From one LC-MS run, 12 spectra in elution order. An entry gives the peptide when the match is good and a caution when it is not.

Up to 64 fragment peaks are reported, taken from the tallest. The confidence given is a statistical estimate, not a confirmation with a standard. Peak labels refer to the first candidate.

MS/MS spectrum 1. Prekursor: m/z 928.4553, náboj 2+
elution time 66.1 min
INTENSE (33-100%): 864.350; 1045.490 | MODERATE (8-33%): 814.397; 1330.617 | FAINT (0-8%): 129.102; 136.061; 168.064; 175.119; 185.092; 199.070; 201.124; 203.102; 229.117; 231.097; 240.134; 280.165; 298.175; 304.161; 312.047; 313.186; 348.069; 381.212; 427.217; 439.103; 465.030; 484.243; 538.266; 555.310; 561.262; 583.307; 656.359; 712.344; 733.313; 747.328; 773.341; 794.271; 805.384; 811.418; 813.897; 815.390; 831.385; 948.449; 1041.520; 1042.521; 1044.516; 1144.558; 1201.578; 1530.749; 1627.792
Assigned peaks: 175.119 is y1 +R, 304.161 is y2 +E, 561.262 is y4 +QE, 733.313 is y6 +GN[+0.9840], 948.449 is y8 +SK, 1045.490 is y9 +P, 1144.558 is y10 +V, 1201.578 is y11 +G, 1330.617 is y12 +E, 1530.749 is y14 +SL, 1627.792 is y15 +P, 814.397 is y15²⁺, 229.117 is b2 +VE, 712.344 is b7, 811.418 is b8 +V, 805.384 is y15-H2O²⁺, 201.124 is a2, 298.175 is a3, 313.186 is internal PSK, 427.217 is internal EPSL, 484.243 is internal PSLEG, 583.307 is internal PSLEGV
Interpretation: VEPSLEGVPSKGN[+0.9840]QEER
Assignment confidence: fairly high, 95%
Precursor mass error: +0.1 ppm
Bonds covered: 11 of 16
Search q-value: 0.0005
Observed mass: 1854.896 Da
Order not shown by the fragments: V1-E2, S4-L5, S10-K11, G12-N13, Q14-E15

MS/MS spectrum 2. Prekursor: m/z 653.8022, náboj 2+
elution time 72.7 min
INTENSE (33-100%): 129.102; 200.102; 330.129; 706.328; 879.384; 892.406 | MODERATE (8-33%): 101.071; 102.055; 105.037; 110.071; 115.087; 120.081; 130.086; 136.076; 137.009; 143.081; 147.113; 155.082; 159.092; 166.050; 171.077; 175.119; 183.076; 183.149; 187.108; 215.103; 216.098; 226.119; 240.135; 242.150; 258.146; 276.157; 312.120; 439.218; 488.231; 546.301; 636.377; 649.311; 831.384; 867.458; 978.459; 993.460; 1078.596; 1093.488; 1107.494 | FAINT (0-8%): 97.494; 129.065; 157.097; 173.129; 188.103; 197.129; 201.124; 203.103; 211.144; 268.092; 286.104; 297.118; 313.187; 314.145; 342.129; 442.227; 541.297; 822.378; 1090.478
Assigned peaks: 175.119 is y1 +R, 546.301 is y5, 649.311 is y6 +C, 706.328 is y7 +G, 892.406 is y8 +W, 993.460 is y9 +T, 1107.494 is y10 +N, 200.102 is b2 +AQ, 314.145 is b3 +N, 488.231 is y9-H2O²⁺, 1090.478 is y10-NH3, 183.076 is b2-NH3, 297.118 is b3-NH3, 101.071 is imm(Q), 159.092 is imm(W)
Interpretation: AQNTWGCGNSLR
Assignment confidence: high, 99%
Precursor mass error: +1.1 ppm
Bonds covered: 7 of 11
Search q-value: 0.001
Observed mass: 1305.590 Da
Order not shown by the fragments: A1-Q2, G8-L11

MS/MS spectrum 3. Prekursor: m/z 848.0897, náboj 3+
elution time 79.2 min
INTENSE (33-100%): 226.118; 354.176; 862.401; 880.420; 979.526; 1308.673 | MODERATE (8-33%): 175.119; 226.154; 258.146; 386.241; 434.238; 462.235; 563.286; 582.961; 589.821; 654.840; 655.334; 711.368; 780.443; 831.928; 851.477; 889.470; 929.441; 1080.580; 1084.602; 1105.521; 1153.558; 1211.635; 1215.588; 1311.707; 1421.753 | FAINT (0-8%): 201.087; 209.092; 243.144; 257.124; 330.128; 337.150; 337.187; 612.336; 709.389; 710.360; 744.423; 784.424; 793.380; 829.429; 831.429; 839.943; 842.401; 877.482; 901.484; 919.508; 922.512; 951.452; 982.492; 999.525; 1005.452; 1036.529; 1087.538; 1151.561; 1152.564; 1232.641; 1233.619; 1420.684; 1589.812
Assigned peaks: 175.119 is y1 +R, 780.443 is y7, 851.477 is y8 +A, 922.512 is y9 +A, 979.526 is y10 +G, 1080.580 is y11 +T, 1211.635 is y12 +M, 1308.673 is y13 +P, 654.840 is y13²⁺, 831.429 is y16²⁺ +PQQ, 226.118 is b2 +QP, 880.420 is b9, 1105.521 is b11 +PQ, 710.360 is y14-NH3²⁺, 209.092 is b2-NH3, 462.235 is b5-NH3, 563.286 is b6-NH3, 862.401 is b9-H2O, 1087.538 is b11-H2O, 1215.588 is b12-H2O, 257.124 is internal QQ, 354.176 is internal QPQ, 831.928 is y16²⁺ M+1
Interpretation: QPGPVTN[+0.9840]GQPQQPMTGAASGGYIKR as its M+1 isotope
Assignment confidence: medium, 80%
Could also be: QPGPVTNGQ[+0.9840]PQQPMTGAASGGYIKR as its M+1 isotope (very low, 5%)
Observed mass: 2541.247 Da (M+1 peak)

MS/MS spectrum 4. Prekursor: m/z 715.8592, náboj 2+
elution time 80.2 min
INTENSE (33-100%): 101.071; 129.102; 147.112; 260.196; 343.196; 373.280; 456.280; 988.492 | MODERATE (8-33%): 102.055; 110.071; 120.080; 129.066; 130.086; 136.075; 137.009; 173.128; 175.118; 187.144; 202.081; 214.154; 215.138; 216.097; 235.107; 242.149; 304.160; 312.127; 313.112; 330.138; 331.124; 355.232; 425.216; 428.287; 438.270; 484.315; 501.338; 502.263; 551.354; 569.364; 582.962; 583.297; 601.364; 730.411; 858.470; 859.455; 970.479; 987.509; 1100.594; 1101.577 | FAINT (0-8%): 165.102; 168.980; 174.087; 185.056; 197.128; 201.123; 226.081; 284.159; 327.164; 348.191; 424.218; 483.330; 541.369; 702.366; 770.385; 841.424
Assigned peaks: 147.112 is y1 +K, 260.196 is y2 +L, 373.280 is y3 +L, 601.364 is y5 +NN, 730.411 is y6 +E, 859.455 is y7 +Q[+0.9840], 988.492 is y8 +E, 1101.577 is y9 +L, 202.081 is b2 +NS, 330.138 is b3 +Q, 129.102 is y1-H2O, 130.086 is y1-NH3, 970.479 is y8-H2O, 185.056 is b2-NH3, 312.127 is b3-H2O, 313.112 is b3-NH3, 425.216 is b4-H2O, 174.087 is a2, 101.071 is imm(Q), 102.055 is imm(E)
Interpretation: NSQLEQ[+0.9840]ENNLLK
Assignment confidence: fairly high, 95%
Precursor mass error: -0.7 ppm
Bonds covered: 9 of 11
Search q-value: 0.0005
Observed mass: 1429.704 Da
Order not shown by the fragments: N1-S2

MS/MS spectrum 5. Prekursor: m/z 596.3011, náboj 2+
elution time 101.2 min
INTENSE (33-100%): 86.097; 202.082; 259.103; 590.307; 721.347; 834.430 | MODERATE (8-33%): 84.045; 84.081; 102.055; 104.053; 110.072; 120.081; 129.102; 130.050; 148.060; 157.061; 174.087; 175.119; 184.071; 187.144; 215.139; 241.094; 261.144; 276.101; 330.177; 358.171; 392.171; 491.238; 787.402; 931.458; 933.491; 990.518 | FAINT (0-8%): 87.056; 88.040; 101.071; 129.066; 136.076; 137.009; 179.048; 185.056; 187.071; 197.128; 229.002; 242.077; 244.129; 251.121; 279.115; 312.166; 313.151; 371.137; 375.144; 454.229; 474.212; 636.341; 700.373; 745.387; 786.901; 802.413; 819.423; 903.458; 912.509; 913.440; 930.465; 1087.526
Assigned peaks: 175.119 is y1 +R, 392.171 is y3 +NC, 491.238 is y4 +V, 590.307 is y5 +V, 721.347 is y6 +M, 834.430 is y7 +L, 933.491 is y8 +V, 990.518 is y9 +G, 202.082 is b2 +NS, 259.103 is b3 +G, 358.171 is b4 +V, 375.144 is y3-NH3, 474.212 is y4-NH3, 184.071 is b2-H2O, 185.056 is b2-NH3, 241.094 is b3-H2O, 242.077 is b3-NH3, 454.229 is b5-NH3, 87.056 is a1, 174.087 is a2, 330.177 is a4, 244.129 is internal SGV, 86.097 is imm(L/I), 104.053 is imm(M)
Interpretation: NSGVLMVVNCR
Assignment confidence: high, 99%
Precursor mass error: -2.0 ppm
Bonds covered: 8 of 10
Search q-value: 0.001
Observed mass: 1190.588 Da
Order not shown by the fragments: N1-S2, N9-C10

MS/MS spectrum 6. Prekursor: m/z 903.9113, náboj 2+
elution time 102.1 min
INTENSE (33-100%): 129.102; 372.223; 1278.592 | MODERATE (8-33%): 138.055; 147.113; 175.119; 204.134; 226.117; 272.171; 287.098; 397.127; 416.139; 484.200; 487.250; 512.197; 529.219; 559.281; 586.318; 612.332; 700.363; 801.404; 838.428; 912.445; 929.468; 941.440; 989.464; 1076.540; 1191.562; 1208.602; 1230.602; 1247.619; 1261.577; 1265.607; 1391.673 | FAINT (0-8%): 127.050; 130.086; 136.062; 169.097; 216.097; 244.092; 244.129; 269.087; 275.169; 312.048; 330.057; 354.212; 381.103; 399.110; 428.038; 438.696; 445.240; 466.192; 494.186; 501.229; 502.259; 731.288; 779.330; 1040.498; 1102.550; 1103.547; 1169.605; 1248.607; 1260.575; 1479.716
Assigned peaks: 147.113 is y1 +K, 204.134 is y2 +G, 275.169 is y3 +A, 372.223 is y4 +P, 487.250 is y5 +D, 586.318 is y6 +V, 700.363 is y7 +N, 801.404 is y8 +T, 929.468 is y9 +Q, 1076.540 is y10 +F, 1191.562 is y11 +D, 1278.592 is y12 +S, 1391.673 is y13 +L, 287.098 is b3 +N[+0.9840]GN, 416.139 is b4 +E, 529.219 is b5 +L, 731.288 is b7 +SD, 129.102 is y1-H2O, 130.086 is y1-NH3, 354.212 is y4-H2O, 912.445 is y9-NH3, 1260.575 is y12-H2O, 1261.577 is y12-NH3, 269.087 is b3-H2O, 399.110 is b4-NH3, 512.197 is b5-NH3, 501.229 is a5, 169.097 is internal PA, 216.097 is internal TN, 226.117 is internal PAG, 244.092 is internal NE
Interpretation: N[+0.9840]GNELSDFQTNVDPAGK
Assignment confidence: medium, 80%
Could also be: NGN[+0.9840]ELSDFQTNVDPAGK (very low, 20%)
Observed mass: 1805.808 Da

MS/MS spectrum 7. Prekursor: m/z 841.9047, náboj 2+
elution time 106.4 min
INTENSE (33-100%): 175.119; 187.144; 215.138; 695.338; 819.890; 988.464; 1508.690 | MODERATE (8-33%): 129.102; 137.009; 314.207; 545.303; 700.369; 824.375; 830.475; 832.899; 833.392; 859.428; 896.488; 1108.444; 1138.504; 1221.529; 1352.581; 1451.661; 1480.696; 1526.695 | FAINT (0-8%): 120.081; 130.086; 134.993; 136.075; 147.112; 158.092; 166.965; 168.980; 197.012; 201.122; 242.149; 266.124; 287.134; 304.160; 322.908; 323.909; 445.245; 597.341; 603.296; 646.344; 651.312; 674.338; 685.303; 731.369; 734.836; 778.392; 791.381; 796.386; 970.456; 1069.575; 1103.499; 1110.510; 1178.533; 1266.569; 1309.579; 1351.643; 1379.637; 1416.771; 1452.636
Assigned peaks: 175.119 is y1 +R, 304.160 is y2 +E, 545.303 is y4 +QL, 674.338 is y5 +E, 731.369 is y6 +G, 859.428 is y7 +Q, 988.464 is y8 +E, 685.303 is y11²⁺ +MLD[+21.9819], 734.836 is y12²⁺ +V, 791.381 is y13²⁺ +L, 215.138 is b2 +TL, 314.207 is b3 +V, 445.245 is b4 +M, 695.338 is b6 +LD[+21.9819], 824.375 is b7 +E, 1138.504 is b10 +QGE, 1266.569 is b11 +Q, 1379.637 is b12 +L, 1508.690 is b13 +E, 158.092 is y1-NH3, 287.134 is y2-NH3, 970.456 is y8-H2O, 1108.444 is y9-NH3, 1221.529 is y10-NH3, 1352.581 is y11-NH3, 1451.661 is y12-NH3, 187.144 is a2, 796.386 is a7, 1110.510 is a10, 1351.643 is a12, 1480.696 is a13, 832.899 is precursor-H2O²⁺, 833.392 is precursor-NH3²⁺, 242.149 is internal QL
Interpretation: TLVMLDEQGEQLER and a sodium ion in place of a proton (+21.982 Da), position not fixed by the fragments
Assignment confidence: fairly high, 90%
Observed mass: 1681.795 Da

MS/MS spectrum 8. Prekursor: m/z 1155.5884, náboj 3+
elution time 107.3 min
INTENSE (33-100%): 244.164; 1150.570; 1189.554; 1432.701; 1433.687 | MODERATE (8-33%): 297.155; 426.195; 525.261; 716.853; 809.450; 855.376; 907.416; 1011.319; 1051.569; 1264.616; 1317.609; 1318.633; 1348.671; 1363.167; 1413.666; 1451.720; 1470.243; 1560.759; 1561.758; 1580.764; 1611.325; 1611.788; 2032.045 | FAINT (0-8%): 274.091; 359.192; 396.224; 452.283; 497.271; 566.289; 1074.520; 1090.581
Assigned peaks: 244.164 is y2 +PK, 359.192 is y3 +D, 809.450 is y7, 1150.570 is y10 +PED, 1264.616 is y11 +N, 1432.701 is y13 +PA, 716.853 is y13²⁺, 1560.759 is y15 +GA, 1470.243 is y29²⁺, 396.224 is b4, 525.261 is b5 +E, 855.376 is b8 +SQD, 1580.764 is b16, 2032.045 is b21, 1318.633 is y12-NH3, 497.271 is a5, 297.155 is internal PAQ, 426.195 is internal PAQE, 452.283 is internal PLIGA, 1561.758 is y15 M+1
Interpretation: VPAQESQDVSGSRPAAPLIGAPANPEDTHLVDPK as its M+1 isotope
Assignment confidence: fairly high, 90%
Bonds covered: 11 of 33
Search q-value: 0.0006
Observed mass: 3463.743 Da (M+1 peak)
Order not shown by the fragments: V1-Q4, S6-D8, V9-A16, P17-I19, G20-A21, P22-A23, P25-D27, T28-V31, P33-K34

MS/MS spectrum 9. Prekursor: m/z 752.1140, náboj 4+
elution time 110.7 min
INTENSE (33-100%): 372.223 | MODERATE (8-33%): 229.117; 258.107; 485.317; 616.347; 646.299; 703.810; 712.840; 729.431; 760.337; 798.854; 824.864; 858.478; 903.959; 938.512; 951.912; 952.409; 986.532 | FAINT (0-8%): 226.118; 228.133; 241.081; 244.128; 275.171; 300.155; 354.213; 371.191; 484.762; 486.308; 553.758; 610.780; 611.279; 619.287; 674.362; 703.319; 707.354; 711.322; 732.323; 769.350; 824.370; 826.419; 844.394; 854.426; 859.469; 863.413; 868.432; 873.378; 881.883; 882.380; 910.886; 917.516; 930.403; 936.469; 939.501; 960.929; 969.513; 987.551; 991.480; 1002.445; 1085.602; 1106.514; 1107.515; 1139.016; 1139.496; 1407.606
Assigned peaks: 275.171 is y3 +AGK, 372.223 is y4 +P, 616.347 is y6 +MI, 729.431 is y7 +I, 858.478 is y8 +E, 986.532 is y9 +Q, 1085.602 is y10 +V, 707.354 is b8, 854.426 is b9 +F, 991.480 is b10 +H, 1106.514 is b11 +D, 553.758 is b11²⁺, 610.780 is b12²⁺ +N, 646.299 is b13²⁺ +A, 703.810 is b14²⁺ +N[+0.9840], 732.323 is b15²⁺ +G, 824.864 is b17²⁺ +GQ, 881.883 is b18²⁺ +N, 354.213 is y4-H2O, 969.513 is y9-NH3, 484.762 is y9-H2O²⁺, 873.378 is b18-NH3²⁺, 951.912 is b20-H2O²⁺, 952.409 is b20-NH3²⁺, 226.118 is internal PAG, 228.133 is internal VQ, 258.107 is internal QE, 371.191 is internal QEI, 611.279 is b12²⁺ M+1, 1107.515 is b11 M+1
Interpretation: GRGGPPGQFHDNAN[+0.9840]GGQNGTVQEIMIPAGK
Assignment confidence: medium, 75%
Could also be: GRGGPPGQFHDNANGGQN[+0.9840]GTVQEIMIPAGK (very low, 20%)
Observed mass: 3004.427 Da

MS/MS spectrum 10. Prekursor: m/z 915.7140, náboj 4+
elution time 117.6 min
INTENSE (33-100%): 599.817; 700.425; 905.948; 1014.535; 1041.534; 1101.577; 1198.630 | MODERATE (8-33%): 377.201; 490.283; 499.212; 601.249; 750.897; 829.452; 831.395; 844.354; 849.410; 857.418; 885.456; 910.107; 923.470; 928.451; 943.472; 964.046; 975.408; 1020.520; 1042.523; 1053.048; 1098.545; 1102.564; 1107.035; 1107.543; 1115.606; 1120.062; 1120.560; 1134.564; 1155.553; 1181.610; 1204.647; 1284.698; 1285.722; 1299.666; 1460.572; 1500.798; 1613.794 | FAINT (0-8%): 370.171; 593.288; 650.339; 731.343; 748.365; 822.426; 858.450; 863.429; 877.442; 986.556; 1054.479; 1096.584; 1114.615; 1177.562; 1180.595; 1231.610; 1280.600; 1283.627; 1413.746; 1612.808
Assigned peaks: 377.201 is y3 +TEK, 490.283 is y4 +L, 700.425 is y6 +PI, 829.452 is y7 +E, 1014.535 is y9 +GQ, 1101.577 is y10 +S, 1198.630 is y11 +P, 599.817 is y11²⁺, 1299.666 is y12 +T, 650.339 is y12²⁺, 1020.520 is y27³⁺, 857.418 is b7, 928.451 is b8 +A, 1041.534 is b9 +I, 1283.627 is b11 +NQ, 1612.808 is b14 +ETV, 1107.035 is b19²⁺, 1180.595 is b20²⁺ +F, 1181.610 is y11-NH3, 748.365 is b13-H2O²⁺, 1098.545 is b19-NH3²⁺, 370.171 is internal PSGQ, 499.212 is internal PSGQE, 1107.543 is b19²⁺ M+1
Interpretation: VLEEEKEAINQETVQQKDTFTPSGQEPILTEK as its M+1 isotope
Assignment confidence: medium, 75%
Observed mass: 3658.827 Da (M+1 peak)

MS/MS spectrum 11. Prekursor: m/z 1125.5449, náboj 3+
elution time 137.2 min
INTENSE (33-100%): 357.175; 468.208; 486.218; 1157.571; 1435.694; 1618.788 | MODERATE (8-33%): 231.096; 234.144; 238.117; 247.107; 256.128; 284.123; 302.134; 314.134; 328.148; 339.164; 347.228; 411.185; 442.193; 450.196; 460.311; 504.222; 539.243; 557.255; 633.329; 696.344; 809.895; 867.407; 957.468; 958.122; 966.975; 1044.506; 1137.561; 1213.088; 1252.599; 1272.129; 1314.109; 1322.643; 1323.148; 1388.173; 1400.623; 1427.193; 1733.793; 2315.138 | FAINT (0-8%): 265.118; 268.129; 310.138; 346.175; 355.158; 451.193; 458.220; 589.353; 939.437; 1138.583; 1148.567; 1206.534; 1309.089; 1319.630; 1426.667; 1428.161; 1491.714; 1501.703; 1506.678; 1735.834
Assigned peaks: 234.144 is y2 +SK, 347.228 is y3 +L, 460.311 is y4 +I, 589.353 is y5 +E, 1618.788 is y14, 809.895 is y14²⁺, 1733.793 is y15 +N[+0.9840], 867.407 is y15²⁺, 1157.571 is y21²⁺, 1272.129 is y23²⁺ +TQ, 1322.643 is y24²⁺ +T, 1435.694 is y26²⁺ +PE, 504.222 is b5, 957.468 is y17-H2O²⁺, 1148.567 is y21-H2O²⁺, 1213.088 is y22-NH3²⁺, 1427.193 is y26-NH3²⁺, 1491.714 is y27-NH3²⁺, 256.128 is b3-H2O, 357.175 is b4-H2O, 486.218 is b5-H2O, 231.096 is internal TE, 284.123 is internal PEG, 302.134 is internal TAE, 310.138 is internal TEP-H2O, 328.148 is internal TEP, 355.158 is internal QPE, 557.255 is internal PETTQ, 1323.148 is y24²⁺ M+1
Interpretation: ATTTEPETTQPEGVVVN[+0.9840]GREEEQTAEEILSK as its M+1 isotope
Assignment confidence: fairly high, 90%
Bonds covered: 10 of 30
Observed mass: 3373.613 Da (M+1 peak)
Order not shown by the fragments: A1-E5, P6-E7, T9-Q10, P11-V16, G18-E26, S30-K31

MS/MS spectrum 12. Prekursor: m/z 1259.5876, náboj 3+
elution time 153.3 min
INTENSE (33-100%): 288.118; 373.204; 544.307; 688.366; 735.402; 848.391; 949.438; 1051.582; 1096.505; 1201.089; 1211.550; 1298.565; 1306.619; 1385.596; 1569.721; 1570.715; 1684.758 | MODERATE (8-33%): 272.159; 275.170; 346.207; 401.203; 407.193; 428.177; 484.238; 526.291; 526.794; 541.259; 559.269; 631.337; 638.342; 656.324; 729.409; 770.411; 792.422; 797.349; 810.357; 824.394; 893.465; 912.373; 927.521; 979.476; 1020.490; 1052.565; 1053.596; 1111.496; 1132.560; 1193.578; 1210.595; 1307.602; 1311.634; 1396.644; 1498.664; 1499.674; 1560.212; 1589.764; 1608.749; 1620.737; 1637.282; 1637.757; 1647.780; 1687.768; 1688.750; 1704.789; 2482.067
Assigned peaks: 275.170 is y3 +AGK, 346.207 is y4 +A, 544.307 is y6 +PT, 631.337 is y7 +S, 688.366 is y8 +G, 848.391 is y9 +C[+57.0215], 949.438 is y10 +T, 1096.505 is y11 +F, 1298.565 is y13 +SD, 1385.596 is y14 +S, 1569.721 is y16 +AL, 1684.758 is y17 +D, 288.118 is b3 +TEG, 401.203 is b4 +I, 559.269 is b6 +TG, 656.324 is b7 +P, 1396.644 is y28-NH3²⁺, 484.238 is b5-H2O, 541.259 is b6-H2O, 373.204 is a4, 272.159 is internal GIT, 407.193 is internal PPPD, 1570.715 is y16 M+1
Interpretation: TEGITGPPPDSLKPMGPDDAIDALSSDFTC[+57.0215]GSPTAAGK as its M+3 isotope
Assignment confidence: fairly high, 90%
Bonds covered: 16 of 37
Observed mass: 3775.741 Da (M+3 peak)
Order not shown by the fragments: T1-G3, T5-G6, P8-I21, A23-L24, S26-D27, P33-T34, A36-K38

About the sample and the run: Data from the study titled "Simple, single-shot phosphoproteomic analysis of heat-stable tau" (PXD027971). Species in the dataset: Macaca mulatta and Rattus norvegicus. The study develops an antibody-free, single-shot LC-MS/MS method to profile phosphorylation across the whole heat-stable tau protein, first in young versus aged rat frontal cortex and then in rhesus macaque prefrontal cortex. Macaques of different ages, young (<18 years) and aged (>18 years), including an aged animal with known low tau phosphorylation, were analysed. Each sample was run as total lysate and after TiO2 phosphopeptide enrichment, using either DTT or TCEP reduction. Experimental condition: material: dorsolateral prefrontal cortex; time: 28.6 years of age; age group: aged; extract: heat-stable fraction, total lysate (unenriched). Proteolysis was carried out with trypsin. The peptides were measured on Q Exactive.